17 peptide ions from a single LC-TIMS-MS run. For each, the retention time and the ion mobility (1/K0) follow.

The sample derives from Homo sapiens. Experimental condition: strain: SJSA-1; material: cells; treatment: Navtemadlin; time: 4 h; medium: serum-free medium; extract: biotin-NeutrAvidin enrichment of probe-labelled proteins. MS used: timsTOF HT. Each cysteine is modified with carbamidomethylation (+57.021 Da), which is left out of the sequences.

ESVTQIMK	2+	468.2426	7.9	0.859
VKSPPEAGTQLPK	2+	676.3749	5.5	0.978
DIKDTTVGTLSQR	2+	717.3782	7.8	1.054
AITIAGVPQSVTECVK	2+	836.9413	13.8	1.123
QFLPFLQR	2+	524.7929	17.0	0.884
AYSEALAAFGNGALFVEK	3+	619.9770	18.6	0.945
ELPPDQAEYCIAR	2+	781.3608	9.0	1.048
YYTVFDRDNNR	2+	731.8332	7.9	1.049
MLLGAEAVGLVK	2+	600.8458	15.9	0.944
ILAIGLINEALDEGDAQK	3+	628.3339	19.9	0.917
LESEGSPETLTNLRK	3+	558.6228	7.9	0.883
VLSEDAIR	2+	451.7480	6.8	0.866
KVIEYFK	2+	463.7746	7.7	0.865
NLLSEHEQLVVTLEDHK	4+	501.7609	14.0	0.883
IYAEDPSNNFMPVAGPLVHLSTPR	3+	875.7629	17.6	1.001
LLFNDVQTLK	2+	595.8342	14.4	0.936
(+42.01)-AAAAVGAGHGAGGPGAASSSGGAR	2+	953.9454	5.7	1.217